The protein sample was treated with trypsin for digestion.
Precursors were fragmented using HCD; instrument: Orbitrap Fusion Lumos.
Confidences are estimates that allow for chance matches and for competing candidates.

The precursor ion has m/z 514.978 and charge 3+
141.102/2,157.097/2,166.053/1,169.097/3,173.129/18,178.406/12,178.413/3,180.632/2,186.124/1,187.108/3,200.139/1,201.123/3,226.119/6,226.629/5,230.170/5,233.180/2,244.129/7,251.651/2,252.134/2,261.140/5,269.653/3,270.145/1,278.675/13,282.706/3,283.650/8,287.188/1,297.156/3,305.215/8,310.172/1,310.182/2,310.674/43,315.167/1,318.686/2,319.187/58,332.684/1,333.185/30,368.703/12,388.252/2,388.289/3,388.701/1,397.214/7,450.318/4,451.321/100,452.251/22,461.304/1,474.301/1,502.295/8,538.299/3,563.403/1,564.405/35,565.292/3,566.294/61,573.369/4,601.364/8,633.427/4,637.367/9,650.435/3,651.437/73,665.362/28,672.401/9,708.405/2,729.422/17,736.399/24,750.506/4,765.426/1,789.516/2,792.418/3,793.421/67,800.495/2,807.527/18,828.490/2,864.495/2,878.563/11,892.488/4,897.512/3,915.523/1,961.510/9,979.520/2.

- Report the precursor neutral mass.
  Applying (m/z − 1.00728) × 3 yields 1541.912 Da.

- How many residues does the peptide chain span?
  9 residues in total.

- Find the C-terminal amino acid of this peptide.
  That is lysine (K).

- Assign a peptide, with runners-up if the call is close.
  (+304.21)-M(+15.99)NVAGVSLK(+304.21)
Confidence in the match: high

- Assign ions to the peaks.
  451.321 = y1; 564.405 = y2; 282.706 = y2^2; 651.437 = y3; 750.506 = y4; 807.527 = y5; 878.563 = y6; 452.251 = b1; 566.294 = b2; 665.362 = b3; 736.399 = b4; 793.421 = b5; 892.488 = b6; 979.520 = b7; 633.427 = y3-18; 789.516 = y5-18; 502.295 = b2-64; 601.364 = b3-64; 672.401 = b4-64; 729.422 = b5-64; 828.490 = b6-64; 915.523 = b7-64; 961.510 = b7-18; 538.299 = a2; 637.367 = a3; 708.405 = a4; 765.426 = a5; 864.495 = a6; 157.097 = internal-GV; 169.097 = internal-VS-18; 173.129 = internal-SL-28; 187.108 = internal-VS; 201.123 = internal-SL; 226.119 = internal-GVS-18; 244.129 = internal-GVS; 315.167 = internal-AGVS; 305.215 = cleaved tag

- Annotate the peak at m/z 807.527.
  That's y5 at m/z 807.527, in other words the last 5 residues (GVSLK), charge 1+.

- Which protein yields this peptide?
  L-lactate dehydrogenase A chain (LDHA, P00338), residues 204 to 212.